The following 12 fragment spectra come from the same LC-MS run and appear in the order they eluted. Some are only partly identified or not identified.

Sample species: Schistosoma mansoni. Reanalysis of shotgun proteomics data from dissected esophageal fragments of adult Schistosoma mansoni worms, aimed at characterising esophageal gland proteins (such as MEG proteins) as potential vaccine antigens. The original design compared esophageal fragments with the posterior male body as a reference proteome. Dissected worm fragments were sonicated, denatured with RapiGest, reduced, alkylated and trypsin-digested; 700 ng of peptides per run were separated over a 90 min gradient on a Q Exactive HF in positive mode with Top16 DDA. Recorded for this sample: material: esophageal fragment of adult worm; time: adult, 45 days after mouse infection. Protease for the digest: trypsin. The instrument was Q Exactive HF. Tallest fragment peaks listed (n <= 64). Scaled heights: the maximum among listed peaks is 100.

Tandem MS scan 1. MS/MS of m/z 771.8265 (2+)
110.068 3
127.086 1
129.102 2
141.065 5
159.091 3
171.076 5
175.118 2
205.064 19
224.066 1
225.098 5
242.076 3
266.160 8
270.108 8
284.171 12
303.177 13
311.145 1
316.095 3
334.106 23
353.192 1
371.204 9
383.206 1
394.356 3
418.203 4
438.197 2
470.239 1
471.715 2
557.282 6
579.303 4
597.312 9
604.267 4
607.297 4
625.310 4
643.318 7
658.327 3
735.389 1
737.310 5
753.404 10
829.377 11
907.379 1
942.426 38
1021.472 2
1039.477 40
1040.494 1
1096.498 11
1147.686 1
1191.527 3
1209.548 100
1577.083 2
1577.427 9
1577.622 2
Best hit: M(ox)GEP(ox)GPP(ox)GPAGEDGAR
Estimated probability: 0.75
Neutral mass: 1541.638 Da
Fragment ions: 1209.548 is y13 | 1039.477 is y11 | 942.426 is y10 | 334.106 is b3 | 205.064 is b2 | 303.177 is y3 | 1096.498 is y12 | 829.377 is y9 | 270.108 is b3-CH4SO | 141.065 is b2-CH4SO | 171.076 is internal P(ox)G | 604.267 is y6 | 418.203 is y4 | 316.095 is b3-H2O | 1191.527 is y13-H2O | 175.118 is y1 | 438.197 is internal P(ox)GPP(ox)G | 1021.472 is y11-H2O | 471.715 is y10^2

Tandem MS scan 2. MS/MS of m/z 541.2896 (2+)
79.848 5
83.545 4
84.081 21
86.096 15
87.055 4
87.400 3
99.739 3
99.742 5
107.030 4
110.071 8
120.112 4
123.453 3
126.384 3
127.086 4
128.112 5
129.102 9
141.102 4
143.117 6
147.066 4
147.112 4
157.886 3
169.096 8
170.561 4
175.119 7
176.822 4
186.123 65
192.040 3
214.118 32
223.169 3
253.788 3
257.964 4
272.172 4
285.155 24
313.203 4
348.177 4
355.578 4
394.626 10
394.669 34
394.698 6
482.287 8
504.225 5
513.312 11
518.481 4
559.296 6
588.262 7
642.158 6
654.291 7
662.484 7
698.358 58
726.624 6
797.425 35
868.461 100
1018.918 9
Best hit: NVAVSEIH(cam)R
Estimated probability: 0.70
Neutral mass: 1080.565 Da
Fragment ions: 868.461 is y7 | 186.123 is a2 | 698.358 is y5 | 797.425 is y6 | 214.118 is b2 | 285.155 is b3 | 86.096 is imm(L/I) | 482.287 is y3 | 110.071 is imm(H) | 175.119 is y1 | 87.055 is a1

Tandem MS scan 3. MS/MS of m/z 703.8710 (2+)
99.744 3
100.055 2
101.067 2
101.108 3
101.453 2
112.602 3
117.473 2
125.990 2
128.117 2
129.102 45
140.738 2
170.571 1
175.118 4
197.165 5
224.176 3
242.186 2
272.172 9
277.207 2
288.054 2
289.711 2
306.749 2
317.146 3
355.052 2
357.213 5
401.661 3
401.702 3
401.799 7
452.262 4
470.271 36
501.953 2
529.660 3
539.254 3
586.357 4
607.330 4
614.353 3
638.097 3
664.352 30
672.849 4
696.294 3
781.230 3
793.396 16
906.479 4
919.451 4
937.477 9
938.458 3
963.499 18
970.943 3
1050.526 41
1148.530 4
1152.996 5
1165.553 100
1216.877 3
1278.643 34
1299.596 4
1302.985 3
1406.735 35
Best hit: KIDSGLEGHPTPR
Estimated probability: 0.75
Neutral mass: 1405.727 Da
Fragment ions: 1165.553 is y11 | 1050.526 is y10 | 470.271 is y4 | 1406.735 is p | 1278.643 is y12 | 664.352 is y6 | 963.499 is y9 | 793.396 is y7 | 272.172 is y2 | 937.477 is b9 | 357.213 is b3 | 906.479 is y8 | 586.357 is a6 | 175.118 is y1 | 607.330 is y5 | 1148.530 is y11-NH3 | 452.262 is y4-H2O | 101.108 is a1 | 224.176 is b2-H2O | 614.353 is b6 | 242.186 is b2

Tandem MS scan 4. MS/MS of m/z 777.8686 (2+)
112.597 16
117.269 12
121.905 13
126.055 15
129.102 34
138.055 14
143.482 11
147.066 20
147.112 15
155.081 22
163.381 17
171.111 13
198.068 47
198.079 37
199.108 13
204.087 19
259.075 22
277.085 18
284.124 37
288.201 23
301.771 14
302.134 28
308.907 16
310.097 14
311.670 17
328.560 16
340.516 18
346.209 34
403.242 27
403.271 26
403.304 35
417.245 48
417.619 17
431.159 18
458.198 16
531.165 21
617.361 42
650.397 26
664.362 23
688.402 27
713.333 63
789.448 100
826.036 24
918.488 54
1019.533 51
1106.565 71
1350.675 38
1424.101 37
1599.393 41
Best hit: ATEM(ox)STQ(deam)TASLAAQK
Estimated probability: 0.99
Elemental formula: C62H107N17O27S
Precursor error: -1.1 ppm
Intensity explained: 42%
Backbone bonds with an ion: 10 of 14
Neutral mass: 1553.723 Da
Fragment ions: 789.448 is y8 | 1106.565 is y11 | 918.488 is y9 | 1019.533 is y10 | 417.245 is y4 | 617.361 is y6 | 284.124 is b3-H2O | 129.102 is y1-H2O | 346.209 is y3 | 302.134 is b3 | 688.402 is y7 | 155.081 is b2-H2O | 431.159 is b4-H2O | 147.112 is y1

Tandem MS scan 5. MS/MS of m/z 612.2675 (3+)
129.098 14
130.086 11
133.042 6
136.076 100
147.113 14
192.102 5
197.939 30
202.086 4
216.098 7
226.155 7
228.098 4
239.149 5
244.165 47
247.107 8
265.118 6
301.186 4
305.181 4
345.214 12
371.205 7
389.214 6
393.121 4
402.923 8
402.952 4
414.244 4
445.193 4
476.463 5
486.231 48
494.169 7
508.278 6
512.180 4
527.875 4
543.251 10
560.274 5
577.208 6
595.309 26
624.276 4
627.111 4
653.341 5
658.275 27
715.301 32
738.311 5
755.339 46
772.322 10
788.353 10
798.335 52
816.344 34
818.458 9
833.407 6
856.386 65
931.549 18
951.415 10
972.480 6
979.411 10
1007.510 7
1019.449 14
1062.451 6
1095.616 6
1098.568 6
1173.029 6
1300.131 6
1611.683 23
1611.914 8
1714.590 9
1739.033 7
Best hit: VRDN(deam)GDGTYTC(cam)SYTPK
Estimated probability: 0.99
Elemental formula: C76H115N21O30S
Precursor error: -1.8 ppm
Intensity explained: 70%
Backbone bonds with an ion: 13 of 15
Neutral mass: 1833.781 Da
Fragment ions: 136.076 is imm(Y) | 856.386 is y7 | 798.335 is b8-H2O | 486.231 is b4 | 244.165 is y2 | 755.339 is y6 | 816.344 is b8 | 715.301 is b7 | 658.275 is b6 | 595.309 is y5 | 147.113 is y1 | 1019.449 is y8 | 345.214 is y3 | 130.086 is y1-NH3 | 951.415 is a9 | 979.411 is b9 | 788.353 is a8 | 543.251 is b5 | 247.107 is internal TY-H2O | 371.205 is b3 | 226.155 is y2-H2O | 508.278 is y4 | 265.118 is internal TY | 1062.451 is b10-H2O | 133.042 is imm(C(cam)) | 738.311 is y6-NH3 | 239.149 is b2-NH3 | 512.180 is internal YTC(cam)S

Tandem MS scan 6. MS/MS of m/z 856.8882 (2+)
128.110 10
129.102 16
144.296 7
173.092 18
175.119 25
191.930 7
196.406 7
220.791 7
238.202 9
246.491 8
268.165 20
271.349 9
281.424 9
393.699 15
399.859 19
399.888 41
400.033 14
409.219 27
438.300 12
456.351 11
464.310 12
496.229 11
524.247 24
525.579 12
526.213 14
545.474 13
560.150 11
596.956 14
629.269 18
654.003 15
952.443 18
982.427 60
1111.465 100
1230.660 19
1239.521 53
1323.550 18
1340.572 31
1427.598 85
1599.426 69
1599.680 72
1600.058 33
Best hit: ATISTQETNQN(deam)DYAR
Estimated probability: 0.70
Runners-up: ATISTQETN(deam)QNDYAR [0.20]; ATISTQETNQ(deam)NDYAR [0.05]
These differ only in where the modification sits.
Neutral mass: 1711.762 Da
Fragment ions, taking the likeliest candidate: 1111.465 is y9 | 1427.598 is y12 | 982.427 is y8 | 1239.521 is y10 | 1340.572 is y11 | 409.219 is y3 | 175.119 is y1 | 524.247 is y4 | 268.165 is b3-H2O | 173.092 is b2 | 1323.550 is y11-NH3

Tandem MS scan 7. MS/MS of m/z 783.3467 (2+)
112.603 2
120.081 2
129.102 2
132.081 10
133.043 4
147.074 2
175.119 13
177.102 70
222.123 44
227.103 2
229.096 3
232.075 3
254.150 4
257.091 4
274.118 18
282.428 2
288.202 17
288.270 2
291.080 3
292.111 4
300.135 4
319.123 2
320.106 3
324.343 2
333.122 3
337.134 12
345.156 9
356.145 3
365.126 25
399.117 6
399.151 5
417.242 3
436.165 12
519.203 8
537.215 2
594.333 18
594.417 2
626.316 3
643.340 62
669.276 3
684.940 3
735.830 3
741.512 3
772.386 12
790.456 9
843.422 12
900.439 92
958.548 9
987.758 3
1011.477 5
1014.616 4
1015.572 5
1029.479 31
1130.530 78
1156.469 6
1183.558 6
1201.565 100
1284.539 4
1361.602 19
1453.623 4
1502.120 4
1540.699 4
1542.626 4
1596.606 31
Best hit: (cam)-FC(cam)ATEGAEPEEIR
Estimated probability: 0.85
Elemental formula: C65H100N18O25S
Precursor error: -2.5 ppm
Intensity explained: 71%
Backbone bonds with an ion: 11 of 12
Neutral mass: 1564.679 Da
Fragment ions: 1201.565 is y11 | 900.439 is y8 | 1130.530 is y10 | 177.102 is a1 | 643.340 is y5 | 1029.479 is y9 | 365.126 is b2 | 1361.602 is y12 | 288.202 is y2 | 175.119 is y1 | 843.422 is y7 | 772.386 is y6 | 337.134 is a2 | 436.165 is b3 | 519.203 is b4-H2O | 1183.558 is y11-H2O | 1011.477 is y9-H2O | 133.043 is imm(C(cam)) | 626.316 is y5-NH3 | 417.242 is y3 | 333.122 is internal C(cam)AT | 232.075 is internal C(cam)A | 356.145 is internal EPE | 537.215 is b4 | 227.103 is internal EP | 120.081 is imm(F)

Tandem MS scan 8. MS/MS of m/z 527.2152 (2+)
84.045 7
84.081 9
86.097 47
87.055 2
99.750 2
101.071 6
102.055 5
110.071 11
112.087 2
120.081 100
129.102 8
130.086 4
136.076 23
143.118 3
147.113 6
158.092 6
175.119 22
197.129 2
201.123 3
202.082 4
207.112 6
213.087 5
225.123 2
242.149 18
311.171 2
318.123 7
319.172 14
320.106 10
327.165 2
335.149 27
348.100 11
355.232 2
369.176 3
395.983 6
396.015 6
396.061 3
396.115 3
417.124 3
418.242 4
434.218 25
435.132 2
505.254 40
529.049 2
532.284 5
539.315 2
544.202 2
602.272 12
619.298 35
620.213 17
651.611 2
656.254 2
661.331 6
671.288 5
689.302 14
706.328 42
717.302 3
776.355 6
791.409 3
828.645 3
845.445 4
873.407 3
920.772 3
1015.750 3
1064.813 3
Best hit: C(pyrocam)GFSNAVC(cam)R
Estimated probability: 0.70
Neutral mass: 1052.416 Da
Fragment ions: 120.081 is imm(F) | 706.328 is y6 | 505.254 is y4 | 619.298 is y5 | 335.149 is y2 | 434.218 is y3 | 175.119 is y1 | 620.213 is b6 | 689.302 is y6-NH3 | 602.272 is y5-NH3 | 348.100 is b3 | 320.106 is a3 | 318.123 is y2-NH3 | 158.092 is y1-NH3 | 202.082 is internal SN | 417.124 is b4-H2O | 435.132 is b4 | 87.055 is imm(N) | 112.087 is imm(R-NH3)

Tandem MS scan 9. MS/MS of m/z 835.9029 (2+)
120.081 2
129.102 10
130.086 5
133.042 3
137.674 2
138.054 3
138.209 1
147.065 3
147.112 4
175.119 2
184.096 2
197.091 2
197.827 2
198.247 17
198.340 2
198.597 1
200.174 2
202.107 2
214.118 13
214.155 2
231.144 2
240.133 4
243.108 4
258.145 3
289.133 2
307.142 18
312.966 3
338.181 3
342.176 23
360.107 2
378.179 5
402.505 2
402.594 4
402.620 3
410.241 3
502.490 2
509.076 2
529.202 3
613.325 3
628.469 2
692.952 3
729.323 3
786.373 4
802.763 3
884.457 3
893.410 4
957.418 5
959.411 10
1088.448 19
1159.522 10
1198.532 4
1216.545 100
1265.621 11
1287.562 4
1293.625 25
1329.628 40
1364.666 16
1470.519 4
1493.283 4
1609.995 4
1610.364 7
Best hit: VNQIGSLTESIEAC(cam)K, carrying a sodium ion in place of a proton (+21.982 Da) at an undetermined site
Estimated probability: 0.90
Neutral mass: 1669.791 Da
Fragment ions: 1216.545 is y11 | 1329.628 is y12 | 1293.625 is b12 | 342.176 is b3 | 307.142 is y2 | 1364.666 is b13 | 214.118 is b2 | 959.411 is y8 | 129.102 is y1-H2O | 1159.522 is y10 | 378.179 is y3 | 130.086 is y1-NH3 | 243.108 is internal NQ | 147.112 is y1 | 240.133 is internal IGS-H2O | 786.373 is y14^2 | 1198.532 is y11-H2O | 133.042 is imm(C(cam)) | 729.323 is y6 | 529.202 is y4 | 258.145 is internal IGS | 289.133 is y2-H2O | 197.091 is b2-NH3

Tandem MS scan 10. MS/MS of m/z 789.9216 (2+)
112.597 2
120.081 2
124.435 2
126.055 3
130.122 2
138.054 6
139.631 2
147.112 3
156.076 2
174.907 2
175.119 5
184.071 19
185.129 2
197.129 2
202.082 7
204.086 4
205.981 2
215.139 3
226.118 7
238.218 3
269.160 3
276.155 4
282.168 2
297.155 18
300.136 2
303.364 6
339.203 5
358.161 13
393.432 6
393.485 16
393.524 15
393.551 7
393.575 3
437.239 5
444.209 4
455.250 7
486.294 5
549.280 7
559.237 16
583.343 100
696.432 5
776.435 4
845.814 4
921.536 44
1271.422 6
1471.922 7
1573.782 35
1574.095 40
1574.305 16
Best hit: (cam)-GSIEDVPQLPPLEK
Estimated probability: 0.75
Neutral mass: 1577.829 Da
Fragment ions: 583.343 is y5 | 921.536 is y8 | 184.071 is b2-H2O | 297.155 is b3-H2O | 559.237 is b5 | 358.161 is internal IED | 226.118 is internal PQ | 202.082 is b2 | 339.203 is internal PQL | 696.432 is y6 | 437.239 is internal PPLE | 486.294 is y4 | 444.209 is b4 | 276.155 is y2 | 147.112 is y1 | 197.129 is internal VP

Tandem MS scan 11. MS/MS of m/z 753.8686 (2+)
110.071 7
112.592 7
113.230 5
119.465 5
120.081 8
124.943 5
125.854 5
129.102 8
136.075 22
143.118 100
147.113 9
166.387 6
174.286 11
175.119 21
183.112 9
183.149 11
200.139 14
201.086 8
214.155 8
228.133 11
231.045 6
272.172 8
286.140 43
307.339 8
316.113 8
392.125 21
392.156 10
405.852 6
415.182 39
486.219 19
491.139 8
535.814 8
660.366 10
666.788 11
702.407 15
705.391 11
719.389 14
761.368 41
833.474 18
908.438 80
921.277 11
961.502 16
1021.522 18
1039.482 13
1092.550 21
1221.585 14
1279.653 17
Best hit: (cam)-LDEAIFSGQWQR
Estimated probability: 0.70
Neutral mass: 1505.723 Da
Fragment ions: 143.118 is a1 | 908.438 is y7 | 286.140 is b2 | 761.368 is y6 | 415.182 is b3 | 175.119 is y1 | 1092.550 is y9 | 486.219 is b4 | 1021.522 is y8 | 201.086 is internal EA | 316.113 is internal DEA | 120.081 is imm(F)

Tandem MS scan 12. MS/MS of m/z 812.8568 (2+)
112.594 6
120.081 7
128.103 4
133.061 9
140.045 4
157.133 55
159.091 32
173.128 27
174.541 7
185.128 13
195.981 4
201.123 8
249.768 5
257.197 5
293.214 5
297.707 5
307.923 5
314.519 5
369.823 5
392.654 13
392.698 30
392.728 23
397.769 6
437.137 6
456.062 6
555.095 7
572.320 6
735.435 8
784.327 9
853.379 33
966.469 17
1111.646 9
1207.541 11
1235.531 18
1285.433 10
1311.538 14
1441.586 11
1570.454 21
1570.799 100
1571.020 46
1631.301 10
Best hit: AIEDDDIGALAEWAN with a sodium ion in place of a proton (+21.982 Da) (unlocalised)
Estimated probability: 0.40
Neutral mass: 1623.699 Da
Fragment ions: 157.133 is a2 | 853.379 is y8 | 159.091 is imm(W) | 1235.531 is b12 | 966.469 is y9 | 1311.538 is y12 | 185.128 is b2 | 1207.541 is a12 | 133.061 is y1